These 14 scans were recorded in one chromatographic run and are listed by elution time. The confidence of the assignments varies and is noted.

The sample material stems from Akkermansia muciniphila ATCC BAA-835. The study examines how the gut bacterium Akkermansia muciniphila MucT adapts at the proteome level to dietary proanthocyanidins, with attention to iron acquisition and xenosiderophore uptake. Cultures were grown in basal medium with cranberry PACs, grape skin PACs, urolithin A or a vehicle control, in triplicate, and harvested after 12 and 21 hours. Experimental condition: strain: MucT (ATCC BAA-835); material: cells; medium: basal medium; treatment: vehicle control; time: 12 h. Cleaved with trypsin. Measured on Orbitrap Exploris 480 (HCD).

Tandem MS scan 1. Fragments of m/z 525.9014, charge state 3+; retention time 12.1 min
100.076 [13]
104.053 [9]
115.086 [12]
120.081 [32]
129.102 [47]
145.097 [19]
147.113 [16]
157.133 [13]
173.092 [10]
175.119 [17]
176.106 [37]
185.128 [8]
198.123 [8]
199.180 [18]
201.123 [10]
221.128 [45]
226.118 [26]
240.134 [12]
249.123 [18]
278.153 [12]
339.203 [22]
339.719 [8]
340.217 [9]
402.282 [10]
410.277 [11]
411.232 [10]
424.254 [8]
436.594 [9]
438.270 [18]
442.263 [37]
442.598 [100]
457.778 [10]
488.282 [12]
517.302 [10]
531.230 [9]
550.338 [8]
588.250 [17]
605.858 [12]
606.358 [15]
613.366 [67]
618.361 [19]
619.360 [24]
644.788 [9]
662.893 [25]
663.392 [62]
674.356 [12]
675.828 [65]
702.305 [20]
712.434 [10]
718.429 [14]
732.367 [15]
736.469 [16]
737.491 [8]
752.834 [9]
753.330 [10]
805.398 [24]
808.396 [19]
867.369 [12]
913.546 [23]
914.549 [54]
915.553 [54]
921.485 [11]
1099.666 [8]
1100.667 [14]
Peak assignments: 129.102 y1-H2O | 702.305 y13++ | 145.097 a2 | 588.250 y11++ | 147.113 y1 | 278.153 y2 | 867.369 y8 | 173.092 b2 | 753.330 y7 | 644.788 y12++ | 752.834 y14++ | 531.230 y10++ | 104.053 imm. M
Plausible peptides: {"ATDINGHNGDCTVMK": 0.90}
PTMs: none
Bonds covered: 9 of 14
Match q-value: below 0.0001
Taxon: Akkermansia muciniphila
Measured neutral mass: 1574.682 Da

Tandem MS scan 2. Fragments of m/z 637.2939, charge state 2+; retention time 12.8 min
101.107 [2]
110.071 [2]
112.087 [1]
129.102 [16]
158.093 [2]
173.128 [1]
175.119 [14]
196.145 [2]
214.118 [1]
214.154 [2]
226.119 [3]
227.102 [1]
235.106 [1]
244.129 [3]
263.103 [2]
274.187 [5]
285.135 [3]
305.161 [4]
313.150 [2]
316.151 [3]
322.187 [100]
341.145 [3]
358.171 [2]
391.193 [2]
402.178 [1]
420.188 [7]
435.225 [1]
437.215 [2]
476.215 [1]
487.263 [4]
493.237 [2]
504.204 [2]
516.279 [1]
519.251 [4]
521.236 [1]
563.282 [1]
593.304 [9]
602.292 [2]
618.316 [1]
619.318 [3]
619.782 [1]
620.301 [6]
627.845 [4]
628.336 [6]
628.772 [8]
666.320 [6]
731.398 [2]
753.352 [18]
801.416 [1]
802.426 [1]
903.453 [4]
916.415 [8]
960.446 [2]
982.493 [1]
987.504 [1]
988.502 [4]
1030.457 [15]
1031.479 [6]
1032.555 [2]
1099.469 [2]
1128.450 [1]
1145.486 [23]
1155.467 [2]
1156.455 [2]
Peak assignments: 1145.486 y9 | 753.352 y6 | 1030.457 y8 | 175.119 y1 | 916.415 y7 | 666.320 y5 | 519.251 y4 | 226.119 b2-H2O | 244.129 b2 | 341.145 b3-NH3 | 158.093 y1-NH3 | 391.193 y3 | 101.107 a1 | 493.237 a4 | 504.204 b4-NH3 | 1099.469 b9 | 358.171 b3 | 1128.450 y9-NH3 | 227.102 b2-NH3 | 521.236 b4 | 112.087 imm. R-NH3
Plausible peptides: {"KDNYSFQTDR": 0.99}
PTMs: none
Bonds covered: 8 of 9
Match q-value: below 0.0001
Taxon: Akkermansia muciniphila
Measured neutral mass: 1272.573 Da

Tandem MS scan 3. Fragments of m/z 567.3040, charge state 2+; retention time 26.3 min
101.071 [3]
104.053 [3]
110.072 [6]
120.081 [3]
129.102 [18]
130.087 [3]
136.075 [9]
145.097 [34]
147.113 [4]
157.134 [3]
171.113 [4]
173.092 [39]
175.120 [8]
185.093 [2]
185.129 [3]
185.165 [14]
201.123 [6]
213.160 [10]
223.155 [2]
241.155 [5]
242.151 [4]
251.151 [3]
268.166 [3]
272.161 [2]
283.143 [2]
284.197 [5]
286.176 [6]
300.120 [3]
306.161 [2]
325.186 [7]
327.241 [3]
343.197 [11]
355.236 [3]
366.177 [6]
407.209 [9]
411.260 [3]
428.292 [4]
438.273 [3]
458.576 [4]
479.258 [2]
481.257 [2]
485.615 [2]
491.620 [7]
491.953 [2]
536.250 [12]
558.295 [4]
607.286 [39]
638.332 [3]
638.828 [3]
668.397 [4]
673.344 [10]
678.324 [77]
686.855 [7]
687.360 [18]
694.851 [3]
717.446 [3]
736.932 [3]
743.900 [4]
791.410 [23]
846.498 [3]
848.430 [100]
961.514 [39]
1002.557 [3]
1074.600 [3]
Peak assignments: 848.430 y8 | 678.324 y6 | 961.514 y9 | 607.286 y5 | 173.092 b2 | 145.097 a2 | 791.410 y7 | 536.250 y4 | 343.197 b4 | 407.209 y3 | 175.120 y1 | 325.186 b4-H2O | 286.176 b3 | 284.197 internal LGL | 171.113 internal LG | 242.151 internal ALG | 558.295 precursor-H2O++ | 104.053 imm. M | 157.134 internal AL-CO | 438.273 b5-H2O | 268.166 b3-H2O | 185.129 internal AL | 355.236 internal ALGL | 481.257 y9++ | 306.161 y2
Plausible peptides: {"TALGLAAETMR": 0.99}
PTMs: none
Bonds covered: 9 of 10
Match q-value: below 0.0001
Taxon: Akkermansia muciniphila
Measured neutral mass: 1132.593 Da
Likely interfering peptide: DIHLFTKEDLKTLK, charge 3, m/z 567.66; its peaks: 147.113 y1 | 366.177 b3 | 479.258 b4 | 717.446 y6 | 846.498 y7

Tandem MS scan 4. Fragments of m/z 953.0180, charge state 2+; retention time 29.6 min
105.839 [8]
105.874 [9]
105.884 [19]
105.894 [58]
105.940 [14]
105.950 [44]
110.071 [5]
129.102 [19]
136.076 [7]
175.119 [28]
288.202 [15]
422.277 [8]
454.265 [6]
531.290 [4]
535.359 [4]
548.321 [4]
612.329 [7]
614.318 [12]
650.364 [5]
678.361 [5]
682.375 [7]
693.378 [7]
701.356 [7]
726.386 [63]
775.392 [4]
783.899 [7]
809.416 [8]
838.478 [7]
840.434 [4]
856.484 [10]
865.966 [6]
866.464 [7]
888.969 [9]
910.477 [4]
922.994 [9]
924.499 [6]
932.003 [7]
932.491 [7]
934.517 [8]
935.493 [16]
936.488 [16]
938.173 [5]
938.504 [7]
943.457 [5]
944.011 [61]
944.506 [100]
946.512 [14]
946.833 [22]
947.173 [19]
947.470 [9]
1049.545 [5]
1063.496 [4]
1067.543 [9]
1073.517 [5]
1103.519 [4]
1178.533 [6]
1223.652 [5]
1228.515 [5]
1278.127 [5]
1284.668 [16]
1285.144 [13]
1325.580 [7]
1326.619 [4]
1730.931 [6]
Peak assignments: 944.506 precursor-NH3++ | 726.386 y12++ | 944.011 precursor-H2O++ | 175.119 y1 | 936.488 b8-H2O 13C | 935.493 b8-H2O | 288.202 y2 | 1067.543 y9 | 888.969 y15++ | 809.416 b14++ | 934.517 y8-H2O | 838.478 b7 | 866.464 b15++ 13C | 612.329 y10++ | 136.076 imm. Y | 682.375 b6 | 783.899 y13++ | 454.265 b4 | 865.966 b15++ | 1049.545 y9-H2O | 1223.652 y10 | 840.434 y14++ | 775.392 y13-NH3++
Plausible peptides: {"KPLDVERDPSGIFYIR": 0.99}
PTMs: none
Bonds covered: 8 of 15
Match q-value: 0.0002
Taxon: Akkermansia muciniphila
Measured neutral mass: 1904.021 Da

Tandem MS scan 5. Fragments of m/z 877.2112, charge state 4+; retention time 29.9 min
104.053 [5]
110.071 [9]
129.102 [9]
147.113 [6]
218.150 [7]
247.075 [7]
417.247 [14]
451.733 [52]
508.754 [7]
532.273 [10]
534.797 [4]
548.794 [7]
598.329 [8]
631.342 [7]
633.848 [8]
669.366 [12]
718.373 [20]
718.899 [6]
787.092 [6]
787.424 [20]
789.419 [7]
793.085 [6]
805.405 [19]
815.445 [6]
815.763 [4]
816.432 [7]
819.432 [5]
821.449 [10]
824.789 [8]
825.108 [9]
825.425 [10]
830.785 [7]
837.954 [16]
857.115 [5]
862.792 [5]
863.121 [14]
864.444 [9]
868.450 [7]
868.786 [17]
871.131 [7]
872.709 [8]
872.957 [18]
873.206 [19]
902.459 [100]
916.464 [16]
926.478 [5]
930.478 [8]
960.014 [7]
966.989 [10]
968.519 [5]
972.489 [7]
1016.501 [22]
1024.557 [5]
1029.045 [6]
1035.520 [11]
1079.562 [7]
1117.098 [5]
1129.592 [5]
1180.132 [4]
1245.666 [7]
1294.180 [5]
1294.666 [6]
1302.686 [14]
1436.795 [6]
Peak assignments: 902.459 y9 | 451.733 y9++ | 1016.501 y10 | 787.424 b15++ | 718.373 y7 | 805.405 y8 | 873.206 precursor-NH3++++ 13C | 872.957 precursor-NH3++++ | 868.786 b25+++ | 837.954 b16++ | 916.464 y18++ | 1302.686 b25++ | 417.247 y4 | 669.366 b13++ | 1035.520 y20++ | 966.989 y19++ | 532.273 y5 | 129.102 y1-H2O | 110.071 imm. H | 598.329 b11++ | 872.709 precursor-H2O++++ | 633.848 b12++ | 631.342 y6 | 789.419 b7 | 830.785 b24+++ | 247.075 b2 | 508.754 y10++ | 548.794 b10++ | 218.150 y2 | 960.014 b18++ | 1245.666 b24++ | 1079.562 b10-NH3 | 147.113 y1 | 718.899 b14++ | 1436.795 b14 | 793.085 b23+++ | 1294.180 b25-NH3++ | 104.053 imm. M | 1024.557 y30+++ | 926.478 b8 | 1117.098 b21++ | 1129.592 y11
Plausible peptides: {"MDTSLKLHGLVAAVHTPFKADGSLNPSSVDAQAK": 0.99}
PTMs: none
Bonds covered: 23 of 33
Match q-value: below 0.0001
Taxon: Akkermansia muciniphila
Measured neutral mass: 3504.816 Da

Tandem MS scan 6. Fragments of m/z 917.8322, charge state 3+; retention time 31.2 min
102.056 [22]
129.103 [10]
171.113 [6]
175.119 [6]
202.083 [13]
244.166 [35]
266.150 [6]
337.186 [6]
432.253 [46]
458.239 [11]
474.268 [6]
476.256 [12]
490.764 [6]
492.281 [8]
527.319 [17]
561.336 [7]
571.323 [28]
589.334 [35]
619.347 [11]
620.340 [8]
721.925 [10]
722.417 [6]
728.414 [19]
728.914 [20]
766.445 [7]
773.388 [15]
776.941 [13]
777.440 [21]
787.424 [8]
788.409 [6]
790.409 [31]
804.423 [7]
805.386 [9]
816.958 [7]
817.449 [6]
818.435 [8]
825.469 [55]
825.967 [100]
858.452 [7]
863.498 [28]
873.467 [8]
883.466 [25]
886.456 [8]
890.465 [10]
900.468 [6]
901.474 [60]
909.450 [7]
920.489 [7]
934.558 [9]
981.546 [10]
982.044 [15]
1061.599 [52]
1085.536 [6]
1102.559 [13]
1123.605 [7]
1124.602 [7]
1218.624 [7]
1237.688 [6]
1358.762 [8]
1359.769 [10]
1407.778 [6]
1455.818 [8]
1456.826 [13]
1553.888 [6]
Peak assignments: 825.967 y17++ 13C | 825.469 y17++ | 1061.599 y11 | 432.253 y9++ | 589.334 internal PPPPSI | 244.166 y2 | 790.409 b8 | 863.498 y9 | 777.440 y16++ 13C | 728.914 y15++ 13C | 728.414 y15++ | 527.319 y5 | 982.044 y21++ 13C | 773.388 b8-NH3 | 776.941 y16++ | 1456.826 y15 13C | 1102.559 b12 | 202.083 b2 | 1359.769 y14 13C | 129.103 y1-H2O | 981.546 y21++ | 1358.762 y14 | 492.281 internal PPPSI | 1455.818 y15 | 766.445 y8 | 816.958 y17-NH3++ | 1085.536 b12-NH3 | 266.150 internal PPA | 474.268 y10-NH3++ | 337.186 internal PPAA
Plausible peptides: {"SNPPPPSIPGGTPPPPSIPTPPAAPSVPK": 0.90}
PTMs: none
Bonds covered: 11 of 28
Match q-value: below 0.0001
Measured neutral mass: 2750.475 Da

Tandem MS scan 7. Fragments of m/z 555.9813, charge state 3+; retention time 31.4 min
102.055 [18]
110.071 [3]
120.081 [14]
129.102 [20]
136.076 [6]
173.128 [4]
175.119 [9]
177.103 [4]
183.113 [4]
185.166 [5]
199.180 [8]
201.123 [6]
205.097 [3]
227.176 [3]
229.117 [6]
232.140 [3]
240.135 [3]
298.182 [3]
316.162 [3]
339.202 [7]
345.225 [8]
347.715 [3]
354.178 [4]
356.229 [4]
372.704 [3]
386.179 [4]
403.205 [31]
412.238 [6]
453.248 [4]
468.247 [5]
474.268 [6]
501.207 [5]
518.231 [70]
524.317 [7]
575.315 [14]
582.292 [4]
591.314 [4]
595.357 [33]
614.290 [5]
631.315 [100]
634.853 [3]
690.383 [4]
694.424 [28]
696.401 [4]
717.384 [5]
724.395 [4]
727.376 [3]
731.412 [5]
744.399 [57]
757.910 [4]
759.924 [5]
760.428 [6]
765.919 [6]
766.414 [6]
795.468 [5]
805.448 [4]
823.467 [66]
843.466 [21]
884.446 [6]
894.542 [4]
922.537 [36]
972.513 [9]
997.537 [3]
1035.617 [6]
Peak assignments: 631.315 y5 | 518.231 y4 | 823.467 b8 | 744.399 y6 | 922.537 b9 | 595.357 b6 | 403.205 y3 | 694.424 b7 | 843.466 y7 | 102.055 imm. E | 175.119 y1 | 972.513 y8 | 199.180 internal LL-CO | 524.317 b5 | 339.202 b3-NH3 | 412.238 b8++ | 1035.617 b10 | 201.123 internal VE-CO | 229.117 internal VE | 501.207 y4-NH3 | 614.290 y5-NH3 | 468.247 internal PAAVE | 795.468 a8 | 805.448 b8-H2O | 356.229 b3 | 354.178 internal NPAA | 386.179 y3-NH3 | 894.542 a9 | 727.376 y6-NH3 | 227.176 internal LL | 316.162 y5++ | 298.182 b6++ | 240.135 internal PAA | 372.704 y6++ | 347.715 b7++
Plausible peptides: {"KINPAAVEVLLDNNR": 0.99}
PTMs: none
Bonds covered: 10 of 14
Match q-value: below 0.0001
Taxon: Akkermansia muciniphila
Measured neutral mass: 1664.922 Da

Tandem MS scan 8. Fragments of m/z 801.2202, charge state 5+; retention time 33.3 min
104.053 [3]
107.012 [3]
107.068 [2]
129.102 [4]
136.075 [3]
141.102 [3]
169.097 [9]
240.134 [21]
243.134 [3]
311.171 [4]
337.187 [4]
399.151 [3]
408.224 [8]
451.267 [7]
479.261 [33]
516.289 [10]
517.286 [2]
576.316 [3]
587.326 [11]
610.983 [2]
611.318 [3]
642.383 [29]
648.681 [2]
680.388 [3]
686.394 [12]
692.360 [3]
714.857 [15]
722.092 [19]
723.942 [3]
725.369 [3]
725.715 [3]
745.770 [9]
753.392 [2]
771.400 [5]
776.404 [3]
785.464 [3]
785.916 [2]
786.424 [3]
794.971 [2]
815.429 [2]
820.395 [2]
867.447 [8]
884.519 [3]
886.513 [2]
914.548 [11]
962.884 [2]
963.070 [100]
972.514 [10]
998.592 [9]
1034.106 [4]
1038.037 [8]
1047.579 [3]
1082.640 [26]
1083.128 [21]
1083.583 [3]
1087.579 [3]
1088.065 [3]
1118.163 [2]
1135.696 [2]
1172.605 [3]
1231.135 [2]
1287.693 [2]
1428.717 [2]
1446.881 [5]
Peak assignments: 714.857 y15++ | 686.394 y7 | 587.326 y6 | 516.289 y5 | 972.514 b19++ | 169.097 b2-NH3 | 867.447 b17++ | 1038.037 b20++ | 771.400 y16++ | 136.075 imm. Y | 692.360 b20+++ | 104.053 imm. M | 1087.579 b21++ | 611.318 b18+++ 13C | 785.464 y8 | 1172.605 b23-H2O++ | 399.151 internal PGED | 786.424 b16++ 13C | 1287.693 b25++ | 1231.135 b24++ | 648.681 b19+++ | 785.916 b16++ | 610.983 b18+++ | 886.513 y9 | 1428.717 y15
Plausible peptides: {"KGDNNKKVGIGSSVGEYPLMVTSVLPGEDGSTVVAGNAVR": 0.90}
PTMs: none
Bonds covered: 13 of 39
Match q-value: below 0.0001
Taxon: Akkermansia muciniphila
Measured neutral mass: 4001.065 Da

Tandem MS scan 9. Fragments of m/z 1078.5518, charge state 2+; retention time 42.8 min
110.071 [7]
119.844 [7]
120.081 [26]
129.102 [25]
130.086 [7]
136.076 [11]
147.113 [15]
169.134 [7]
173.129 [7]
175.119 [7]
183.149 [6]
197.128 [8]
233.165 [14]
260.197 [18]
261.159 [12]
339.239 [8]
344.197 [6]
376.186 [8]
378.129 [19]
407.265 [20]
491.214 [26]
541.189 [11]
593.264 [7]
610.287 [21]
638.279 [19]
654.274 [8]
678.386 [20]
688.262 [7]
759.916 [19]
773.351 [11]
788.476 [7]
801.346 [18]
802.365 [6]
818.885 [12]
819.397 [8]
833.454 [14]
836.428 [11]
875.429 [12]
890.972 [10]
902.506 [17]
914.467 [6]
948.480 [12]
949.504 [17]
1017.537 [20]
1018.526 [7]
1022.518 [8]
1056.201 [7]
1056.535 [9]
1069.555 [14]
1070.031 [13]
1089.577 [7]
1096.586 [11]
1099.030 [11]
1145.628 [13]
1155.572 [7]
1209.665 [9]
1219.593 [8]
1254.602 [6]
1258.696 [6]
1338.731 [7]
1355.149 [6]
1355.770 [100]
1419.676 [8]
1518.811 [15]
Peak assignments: 1355.770 y12 | 491.214 b4 | 120.081 imm. F | 129.102 y1-H2O | 610.287 a5 | 407.265 y3 | 678.386 y12++ | 1017.537 y9 | 759.916 y13++ | 378.129 internal FDD | 638.279 b5 | 801.346 b6 | 260.197 y2 | 902.506 y8 | 147.113 y1 | 1069.555 precursor-H2O++ | 833.454 y14++ | 233.165 a2 | 1145.628 y10 | 1070.031 precursor-NH3++ | 818.885 b14++ | 261.159 b2 | 948.480 y16++ | 875.429 b15++ | 136.076 imm. Y | 541.189 internal DDFY | 773.351 a6 | 890.972 y15++ | 339.239 internal PLK | 376.186 b3 | 130.086 y1-NH3 | 1338.731 y12-NH3 | 1254.602 b10
Plausible peptides: {"LFDDFYPLKDNGPNIFIK": 0.90}
PTMs: none
Bonds covered: 12 of 17
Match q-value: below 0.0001
Taxon: Akkermansia muciniphila
Measured neutral mass: 2155.089 Da

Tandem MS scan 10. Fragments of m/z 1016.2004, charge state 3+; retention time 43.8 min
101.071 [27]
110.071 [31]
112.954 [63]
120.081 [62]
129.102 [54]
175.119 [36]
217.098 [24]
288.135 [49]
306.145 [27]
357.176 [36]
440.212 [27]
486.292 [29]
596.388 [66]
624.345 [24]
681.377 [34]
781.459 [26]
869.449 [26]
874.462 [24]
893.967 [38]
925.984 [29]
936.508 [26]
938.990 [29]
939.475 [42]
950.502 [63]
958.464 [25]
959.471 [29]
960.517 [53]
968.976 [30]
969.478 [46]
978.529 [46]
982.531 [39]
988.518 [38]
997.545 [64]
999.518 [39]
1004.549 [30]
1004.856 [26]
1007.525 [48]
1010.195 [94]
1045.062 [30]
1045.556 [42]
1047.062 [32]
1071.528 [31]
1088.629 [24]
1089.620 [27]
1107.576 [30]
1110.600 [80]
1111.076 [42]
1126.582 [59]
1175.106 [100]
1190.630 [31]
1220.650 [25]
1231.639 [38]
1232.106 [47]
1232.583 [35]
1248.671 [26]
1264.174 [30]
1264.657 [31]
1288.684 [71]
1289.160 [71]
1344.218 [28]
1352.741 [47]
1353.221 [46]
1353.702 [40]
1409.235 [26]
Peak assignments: 1175.106 y19++ | 1010.195 precursor-H2O+++ | 1110.600 y18++ | 1288.684 y21++ | 120.081 imm. F | 982.531 y16++ | 1231.639 y20++ | 357.176 internal NIE | 175.119 y1 | 1107.576 b19-H2O++ | 925.984 y15++ | 101.071 a1 | 869.449 y14++ | 1409.235 y23++
Plausible peptides: {"QTIQNIEQQIINSDTEFTKIELERR": 0.90}
PTMs: none
Bonds covered: 9 of 24
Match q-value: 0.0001
Taxon: Akkermansia muciniphila
Measured neutral mass: 3045.579 Da

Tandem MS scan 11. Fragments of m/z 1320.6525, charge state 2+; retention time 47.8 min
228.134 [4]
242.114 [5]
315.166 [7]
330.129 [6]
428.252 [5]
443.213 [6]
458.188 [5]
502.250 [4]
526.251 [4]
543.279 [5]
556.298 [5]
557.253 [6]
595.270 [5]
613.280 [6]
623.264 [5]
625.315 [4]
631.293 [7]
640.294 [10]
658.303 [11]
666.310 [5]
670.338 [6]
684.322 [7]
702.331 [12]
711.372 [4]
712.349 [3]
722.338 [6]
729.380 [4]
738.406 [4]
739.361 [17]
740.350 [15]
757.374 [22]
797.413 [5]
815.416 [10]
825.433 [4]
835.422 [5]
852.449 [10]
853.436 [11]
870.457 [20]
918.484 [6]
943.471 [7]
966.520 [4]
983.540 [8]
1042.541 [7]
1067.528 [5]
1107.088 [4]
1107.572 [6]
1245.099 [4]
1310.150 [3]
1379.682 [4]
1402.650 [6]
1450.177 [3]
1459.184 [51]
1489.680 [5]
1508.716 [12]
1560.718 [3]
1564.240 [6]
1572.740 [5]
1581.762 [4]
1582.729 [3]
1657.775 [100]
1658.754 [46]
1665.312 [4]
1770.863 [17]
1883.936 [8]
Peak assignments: 1657.775 y15 | 757.374 b7 | 870.457 b8 | 739.361 b7-H2O | 1770.863 y16 | 740.350 b7-NH3 | 658.303 b6 | 853.436 b8-NH3 | 852.449 b8-H2O | 640.294 b6-H2O | 1883.936 y17 | 983.540 b9 | 315.166 b3 | 443.213 internal LDDV | 1402.650 y12 | 330.129 internal DDV | 458.188 internal NLDD | 1489.680 y13 | 428.252 b4 | 1067.528 y9 | 543.279 b5 | 729.380 a7 | 526.251 b5-NH3 | 966.520 b9-NH3 | 228.134 internal LN | 1560.718 y14
Plausible peptides: {"SLNLDDVIIPASGYDEEFSSSLIR": 0.90}
PTMs: none
Bonds covered: 11 of 23
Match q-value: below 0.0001
Taxon: Akkermansia muciniphila
Measured neutral mass: 2639.290 Da

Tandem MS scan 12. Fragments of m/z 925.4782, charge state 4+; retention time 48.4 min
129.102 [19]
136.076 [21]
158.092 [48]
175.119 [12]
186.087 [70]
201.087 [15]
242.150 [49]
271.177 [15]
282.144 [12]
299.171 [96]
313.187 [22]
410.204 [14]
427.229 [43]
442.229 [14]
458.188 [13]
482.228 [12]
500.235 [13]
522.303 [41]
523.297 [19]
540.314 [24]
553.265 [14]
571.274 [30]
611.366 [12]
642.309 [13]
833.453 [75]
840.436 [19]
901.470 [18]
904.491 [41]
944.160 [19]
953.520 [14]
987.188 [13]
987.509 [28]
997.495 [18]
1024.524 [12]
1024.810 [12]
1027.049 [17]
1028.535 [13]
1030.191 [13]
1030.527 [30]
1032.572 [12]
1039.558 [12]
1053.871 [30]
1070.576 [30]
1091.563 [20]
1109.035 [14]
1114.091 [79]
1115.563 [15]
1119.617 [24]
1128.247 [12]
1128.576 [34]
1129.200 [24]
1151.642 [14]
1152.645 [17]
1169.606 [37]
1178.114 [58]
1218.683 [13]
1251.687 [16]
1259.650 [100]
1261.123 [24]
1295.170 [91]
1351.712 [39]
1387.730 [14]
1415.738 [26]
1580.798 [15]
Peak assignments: 1259.650 y22++ | 299.171 b3 | 1295.170 y23++ | 1114.091 y20++ | 833.453 y7 | 186.087 b2 | 1178.114 y21++ | 242.150 internal LQ | 158.092 a2 | 427.229 b4 | 522.303 y4 | 904.491 y8 | 1351.712 y24++ | 1169.606 y21-NH3++ | 1030.527 y28+++ 13C | 1053.871 y29+++ | 1070.576 y19++ | 1415.738 y26++ | 540.314 b5 | 1119.617 y10 | 313.187 internal ALQ | 136.076 imm. Y | 1091.563 y30+++ | 944.160 y26+++ | 901.470 y24+++ | 997.495 b10 | 1027.049 y18++ | 201.087 internal AE | 1580.798 b30-NH3++ | 271.177 a3 | 442.229 internal QLAE | 410.204 b4-NH3 | 953.520 y17++ | 1030.191 y28+++ | 1218.683 y11 | 987.188 y27+++ | 282.144 b3-NH3 | 175.119 y1 | 1032.572 y9
Plausible peptides: {"NALQLAEEGALAYQSSFDLTKTEVSKAPVDSFIR": 0.99}
PTMs: none
Bonds covered: 22 of 33
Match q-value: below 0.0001
Taxon: Akkermansia muciniphila
Measured neutral mass: 3697.884 Da

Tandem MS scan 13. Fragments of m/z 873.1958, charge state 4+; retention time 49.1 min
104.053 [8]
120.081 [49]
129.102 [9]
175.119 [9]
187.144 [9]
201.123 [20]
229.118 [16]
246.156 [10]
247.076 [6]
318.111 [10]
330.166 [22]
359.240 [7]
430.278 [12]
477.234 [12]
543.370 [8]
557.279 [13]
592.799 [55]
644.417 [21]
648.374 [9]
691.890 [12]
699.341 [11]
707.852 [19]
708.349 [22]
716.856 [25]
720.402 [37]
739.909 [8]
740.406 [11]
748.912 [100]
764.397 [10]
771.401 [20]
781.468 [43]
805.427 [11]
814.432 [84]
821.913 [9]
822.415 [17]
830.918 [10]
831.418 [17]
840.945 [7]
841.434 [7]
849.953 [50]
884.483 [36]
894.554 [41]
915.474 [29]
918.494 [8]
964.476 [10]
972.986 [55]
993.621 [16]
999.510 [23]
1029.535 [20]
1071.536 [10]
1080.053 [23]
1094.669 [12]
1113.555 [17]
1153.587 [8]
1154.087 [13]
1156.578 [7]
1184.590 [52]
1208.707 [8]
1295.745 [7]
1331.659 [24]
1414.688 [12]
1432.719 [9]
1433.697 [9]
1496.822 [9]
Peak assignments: 748.912 y15++ | 814.432 y16++ | 972.986 y19++ | 592.799 b11++ | 1184.590 b11 | 849.953 y17++ | 120.081 imm. F | 781.468 y7 | 894.554 y8 | 720.402 y14++ | 884.483 b8 | 915.474 y18++ | 716.856 b13++ | 1331.659 b12 | 999.510 b9 | 1080.053 y21++ | 330.166 internal TID | 708.349 b13-NH3++ | 201.123 a2 | 1029.535 y20++ | 771.401 b7 | 707.852 b13-H2O++ | 1113.555 b10 | 831.418 b15++ 13C | 822.415 b15-H2O++ 13C | 229.118 b2 | 993.621 y9 | 1154.087 y22++ 13C | 557.279 b10++ | 1094.669 y10 | 1414.688 b13-H2O | 691.890 y13++ | 430.278 y4 | 477.234 internal FTID | 740.406 y15-NH3++ | 805.427 y16-H2O++ | 764.397 b14-H2O++ | 830.918 b15++ | 318.111 internal DMA | 964.476 y19-NH3++ | 246.156 y2 | 1071.536 y21-NH3++ | 1496.822 y15 | 175.119 y1 | 648.374 y12++ | 821.913 b15-H2O++ | 1432.719 b13 | 104.053 imm. M | 1153.587 y22++ | 739.909 y15-H2O++ | 1208.707 y11 | 359.240 y3 | 841.434 y17-NH3++ | 1295.745 y12 | 840.945 y17-H2O++ | 247.076 internal DM
Plausible peptides: {"DIVTRDAIDNAFTIDMAMGGSSNTVLHTLAIAR": 0.99}
PTMs: none
Bonds covered: 25 of 32
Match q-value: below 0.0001
Taxon: Akkermansia muciniphila
Measured neutral mass: 3488.754 Da

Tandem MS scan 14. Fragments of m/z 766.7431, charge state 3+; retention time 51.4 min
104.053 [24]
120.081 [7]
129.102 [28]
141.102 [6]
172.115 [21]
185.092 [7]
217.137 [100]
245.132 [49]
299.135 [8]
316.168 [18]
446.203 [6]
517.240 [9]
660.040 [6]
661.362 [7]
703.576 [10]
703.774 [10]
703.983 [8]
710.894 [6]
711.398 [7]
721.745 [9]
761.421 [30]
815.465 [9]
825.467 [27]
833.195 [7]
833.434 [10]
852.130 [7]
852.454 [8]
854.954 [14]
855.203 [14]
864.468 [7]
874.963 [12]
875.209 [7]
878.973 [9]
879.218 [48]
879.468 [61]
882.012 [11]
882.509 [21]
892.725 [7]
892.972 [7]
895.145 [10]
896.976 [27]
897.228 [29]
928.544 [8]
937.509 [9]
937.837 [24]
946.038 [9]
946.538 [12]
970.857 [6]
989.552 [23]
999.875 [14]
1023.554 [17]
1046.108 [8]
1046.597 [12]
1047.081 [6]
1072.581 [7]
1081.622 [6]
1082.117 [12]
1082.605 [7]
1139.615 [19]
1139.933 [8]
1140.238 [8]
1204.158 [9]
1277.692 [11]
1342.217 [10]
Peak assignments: 129.102 y1-H2O | 815.465 y8 | 892.972 y17++
Plausible peptides: {"EATVISIEDVPSLEAAVAELNK": 0.60, "anything else": 0.40}
Measured neutral mass: 2297.207 Da